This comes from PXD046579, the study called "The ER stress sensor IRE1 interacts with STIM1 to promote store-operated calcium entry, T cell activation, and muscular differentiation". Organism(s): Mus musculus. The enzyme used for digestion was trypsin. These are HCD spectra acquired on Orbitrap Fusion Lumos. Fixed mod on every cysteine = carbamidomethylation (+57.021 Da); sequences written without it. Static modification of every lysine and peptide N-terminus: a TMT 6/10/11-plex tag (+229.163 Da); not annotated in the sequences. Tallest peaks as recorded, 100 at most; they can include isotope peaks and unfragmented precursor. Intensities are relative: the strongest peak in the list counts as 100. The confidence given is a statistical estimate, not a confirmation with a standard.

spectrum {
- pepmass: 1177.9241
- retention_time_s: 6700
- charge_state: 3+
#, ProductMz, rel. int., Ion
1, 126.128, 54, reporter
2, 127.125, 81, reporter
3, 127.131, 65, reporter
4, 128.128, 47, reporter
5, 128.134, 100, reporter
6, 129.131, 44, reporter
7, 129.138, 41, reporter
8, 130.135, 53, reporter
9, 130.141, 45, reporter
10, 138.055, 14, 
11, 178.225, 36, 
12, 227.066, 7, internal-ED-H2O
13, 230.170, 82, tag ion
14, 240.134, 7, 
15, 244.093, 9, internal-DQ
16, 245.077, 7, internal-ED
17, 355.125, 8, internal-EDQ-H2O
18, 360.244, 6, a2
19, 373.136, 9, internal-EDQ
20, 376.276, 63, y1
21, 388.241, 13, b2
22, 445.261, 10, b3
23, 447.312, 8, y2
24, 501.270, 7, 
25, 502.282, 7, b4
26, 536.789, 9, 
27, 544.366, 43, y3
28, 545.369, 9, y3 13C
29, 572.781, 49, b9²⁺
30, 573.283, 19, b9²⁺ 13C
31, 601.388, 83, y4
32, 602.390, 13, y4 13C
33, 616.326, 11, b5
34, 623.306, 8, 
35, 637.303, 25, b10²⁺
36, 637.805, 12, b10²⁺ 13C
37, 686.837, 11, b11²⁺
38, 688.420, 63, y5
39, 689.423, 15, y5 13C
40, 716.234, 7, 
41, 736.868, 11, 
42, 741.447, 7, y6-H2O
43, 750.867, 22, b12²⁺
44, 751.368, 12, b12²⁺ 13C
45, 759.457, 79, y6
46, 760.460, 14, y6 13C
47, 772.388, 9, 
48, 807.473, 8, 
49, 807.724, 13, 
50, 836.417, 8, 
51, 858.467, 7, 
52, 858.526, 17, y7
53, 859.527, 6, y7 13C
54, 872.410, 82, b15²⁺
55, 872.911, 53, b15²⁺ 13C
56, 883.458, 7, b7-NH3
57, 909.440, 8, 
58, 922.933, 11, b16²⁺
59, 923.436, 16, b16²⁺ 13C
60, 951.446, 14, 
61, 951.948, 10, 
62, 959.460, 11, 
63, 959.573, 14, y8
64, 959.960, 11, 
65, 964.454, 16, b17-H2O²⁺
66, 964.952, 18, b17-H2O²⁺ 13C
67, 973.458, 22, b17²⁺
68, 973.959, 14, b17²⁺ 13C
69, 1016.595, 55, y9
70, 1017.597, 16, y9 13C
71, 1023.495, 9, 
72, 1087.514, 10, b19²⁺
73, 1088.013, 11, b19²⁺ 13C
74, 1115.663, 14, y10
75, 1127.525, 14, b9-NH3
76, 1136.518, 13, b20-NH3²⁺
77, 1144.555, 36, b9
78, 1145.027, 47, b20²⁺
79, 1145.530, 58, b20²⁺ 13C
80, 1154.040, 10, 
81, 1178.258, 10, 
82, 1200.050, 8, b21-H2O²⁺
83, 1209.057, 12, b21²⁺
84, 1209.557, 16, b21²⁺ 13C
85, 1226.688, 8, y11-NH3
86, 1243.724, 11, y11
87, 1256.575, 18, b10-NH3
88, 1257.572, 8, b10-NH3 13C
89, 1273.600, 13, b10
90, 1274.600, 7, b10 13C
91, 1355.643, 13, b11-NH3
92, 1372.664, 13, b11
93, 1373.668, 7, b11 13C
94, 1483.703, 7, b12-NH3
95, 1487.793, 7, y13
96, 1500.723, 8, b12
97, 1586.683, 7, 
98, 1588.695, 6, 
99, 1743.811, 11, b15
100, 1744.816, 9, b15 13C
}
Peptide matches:
1. GTGGNQREDEVQAGDTTVEDQVGTVASGPAK (prob. 99%)
Formula: C139[13C]8H241N41[15N]2O57 | Calculated mass: 3530.7491 Da | Mass error: +0.4 ppm | From protein: Leucine-rich repeat flightless-interacting protein 1 (Lrrfip1, Q3UZ39) | Taxon: Mus musculus | Observed mass: 3530.750 Da